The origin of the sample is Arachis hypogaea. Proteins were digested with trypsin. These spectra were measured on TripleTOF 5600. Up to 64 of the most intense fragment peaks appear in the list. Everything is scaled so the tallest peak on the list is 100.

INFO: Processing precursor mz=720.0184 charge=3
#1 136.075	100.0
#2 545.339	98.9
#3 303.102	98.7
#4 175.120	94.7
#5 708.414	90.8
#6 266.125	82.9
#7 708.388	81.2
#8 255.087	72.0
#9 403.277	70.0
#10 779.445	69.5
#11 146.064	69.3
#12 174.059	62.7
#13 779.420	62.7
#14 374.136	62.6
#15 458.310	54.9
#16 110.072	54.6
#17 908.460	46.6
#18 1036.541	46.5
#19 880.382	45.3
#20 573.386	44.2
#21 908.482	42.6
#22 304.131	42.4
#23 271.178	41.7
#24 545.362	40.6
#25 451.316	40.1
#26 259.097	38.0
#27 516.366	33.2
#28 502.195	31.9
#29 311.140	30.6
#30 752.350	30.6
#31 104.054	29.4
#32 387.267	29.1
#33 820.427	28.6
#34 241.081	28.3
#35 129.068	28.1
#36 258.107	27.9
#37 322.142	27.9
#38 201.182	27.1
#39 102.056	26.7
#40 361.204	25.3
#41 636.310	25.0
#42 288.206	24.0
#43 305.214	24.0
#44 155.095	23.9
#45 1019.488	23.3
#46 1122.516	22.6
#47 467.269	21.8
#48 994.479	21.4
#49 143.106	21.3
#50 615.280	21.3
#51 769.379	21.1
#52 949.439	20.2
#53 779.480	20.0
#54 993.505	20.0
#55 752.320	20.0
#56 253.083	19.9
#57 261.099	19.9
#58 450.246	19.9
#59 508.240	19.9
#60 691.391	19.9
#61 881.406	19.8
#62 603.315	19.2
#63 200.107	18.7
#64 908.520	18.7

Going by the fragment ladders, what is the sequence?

The precursor ion (m/z 720.0184, charge 3+) has a neutral mass of 2157.033 Da.

y-ion ladder, read starting at the C-terminus, from H2O plus a proton (19.018):
y1 175.120: +156.102 = R
y2 288.206: +113.086 = L/I
y3 387.267: +99.061 = V
y4 458.310: +71.043 = A
y5 545.339: +87.029 = S
y6 708.414: +163.075 = Y
y7 779.445: +71.031 = A
y8 908.482: +129.037 = E
y9 1036.541: +128.059 = Q
The whole peptide (MH+) lies 1121.50 above the last y ion, matching a stretch of undetermined residues

From the N-terminus, the b series, with one proton (1.007) as its origin:
b1 174.059: +173.052 = M with the terminal +42.01
b2 303.102: +129.043 = E
b3 374.136: +71.034 = A
b4 502.195: +128.059 = Q
b5 615.280: +113.085 = L/I
b6 752.350: +137.070 = H
b 1122.516: +370.166 = a stretch of undetermined residues

Reading, N- to C-terminus: [+42.0106]-MEAQLH[370.166 Da]QEAYSAVLR (unresolved stretches are given as masses). Any L could be I.

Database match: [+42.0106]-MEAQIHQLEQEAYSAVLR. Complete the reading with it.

- QLE: calculated 370.185, observed 370.166
The peptide's calculated mass is 2157.052 Da.

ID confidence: 99%
What each peak is: 136.075 (Y immonium); 545.339 (y5+); 303.102 (b2+); 175.120 (y1+); 708.414 (y6+); 266.125 (internal-HQ); 779.445 (y7+); 146.064 (a1+); 174.059 (b1+); 374.136 (b3+); 458.310 (y4+); 110.072 (H immonium); 1036.541 (y9+); 880.382 (b7+); 908.482 (y8+); 304.131 (internal-AYS-H2O); 271.178 (y2-NH3+); 502.195 (b4+); 752.350 (b6+); 104.054 (M immonium); 387.267 (y3+); 820.427 (y14-NH3++); 258.107 (internal-EQ); 322.142 (internal-AYS); 102.056 (E immonium); 288.206 (y2+); 1122.516 (b9+); 615.280 (b5+); 450.246 (internal-AQIH)